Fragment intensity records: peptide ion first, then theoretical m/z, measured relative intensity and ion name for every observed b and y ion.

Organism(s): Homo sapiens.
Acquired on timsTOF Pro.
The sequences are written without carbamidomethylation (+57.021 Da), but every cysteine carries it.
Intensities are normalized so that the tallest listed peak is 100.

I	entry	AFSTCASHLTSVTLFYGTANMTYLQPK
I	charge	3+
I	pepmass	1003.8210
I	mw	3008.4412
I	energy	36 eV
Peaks
• [407.193, 100%] "b_4"
• [648.372, 22%] "y_5"
• [1018.014, 12%] "y_18++"
• [1181.546, 9%] "b_22++"
• [1222.120, 11%] "y_22++"
• [1223.609, 5%] "y_11"
• [1263.077, 9%] "b_23++"
• [1302.135, 24%] "y_23++"
• [1363.631, 10%] "b_13"
• [1432.175, 6%] "b_26++"

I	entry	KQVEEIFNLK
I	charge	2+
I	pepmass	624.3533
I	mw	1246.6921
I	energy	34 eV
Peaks
• [257.161, 17%] "b_2"
• [260.197, 34%] "y_2"
• [356.229, 45%] "b_3"
• [374.240, 51%] "y_3"
• [485.272, 22%] "b_4"
• [521.308, 100%] "y_4"
• [614.314, 38%] "b_5"
• [634.392, 48%] "y_5"
• [727.398, 84%] "b_6"
• [763.435, 43%] "y_6"
• [874.467, 46%] "b_7"
• [892.477, 57%] "y_7"
• [988.510, 23%] "b_8"
• [991.546, 67%] "y_8"
• [1101.594, 19%] "b_9"
• [1119.604, 50%] "y_9"

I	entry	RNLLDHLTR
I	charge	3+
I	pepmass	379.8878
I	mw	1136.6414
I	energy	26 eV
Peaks
• [271.151, 100%] "b_2"
• [276.167, 82%] "y_2"
• [321.172, 43%] "y_5++"
• [384.235, 72%] "b_3"
• [389.251, 91%] "y_3"
• [434.256, 43%] "y_7++"
• [491.277, 25%] "y_8++"
• [497.319, 42%] "b_4"
• [526.310, 64%] "y_4"
• [612.346, 95%] "b_5"
• [641.337, 66%] "y_5"
• [749.405, 33%] "b_6"

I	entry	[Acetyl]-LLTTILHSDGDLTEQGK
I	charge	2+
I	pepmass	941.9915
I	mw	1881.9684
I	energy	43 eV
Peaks
• [269.186, 48%] "b_2"
• [332.193, 65%] "y_3"
• [370.234, 24%] "b_3"
• [461.235, 72%] "y_4"
• [471.281, 44%] "b_4"
• [562.283, 34%] "y_5"
• [584.365, 87%] "b_5"
• [675.367, 68%] "y_6"
• [697.449, 45%] "b_6"
• [834.508, 52%] "b_7"
• [847.416, 100%] "y_8"
• [921.540, 36%] "b_8"
• [962.443, 10%] "y_9"
• [1036.567, 48%] "b_9"
• [1049.475, 33%] "y_10"
• [1186.533, 39%] "y_11"
• [1299.618, 11%] "y_12"
• [1321.700, 10%] "b_12"
• [1614.797, 68%] "y_15"

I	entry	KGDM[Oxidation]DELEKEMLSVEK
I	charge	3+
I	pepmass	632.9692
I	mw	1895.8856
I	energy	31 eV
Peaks
• [301.151, 50%] "b_3"
• [462.256, 53%] "y_4"
• [482.263, 100%] "y_8++"
• [563.213, 35%] "b_5"
• [575.340, 36%] "y_5"
• [596.264, 56%] "b_10++"
• [603.326, 67%] "y_10++"
• [661.784, 62%] "b_11++"
• [692.256, 65%] "b_6"
• [706.380, 46%] "y_6"
• [718.326, 29%] "b_12++"
• [805.340, 88%] "b_7"
• [811.376, 50%] "b_14++"
• [835.423, 63%] "y_7"
• [856.392, 36%] "y_14++"
• [875.897, 69%] "b_15++"
• [884.903, 59%] "y_15++"
• [934.382, 28%] "b_8"
• [963.518, 58%] "y_8"
• [1191.520, 45%] "b_10"
• [1522.676, 81%] "b_13"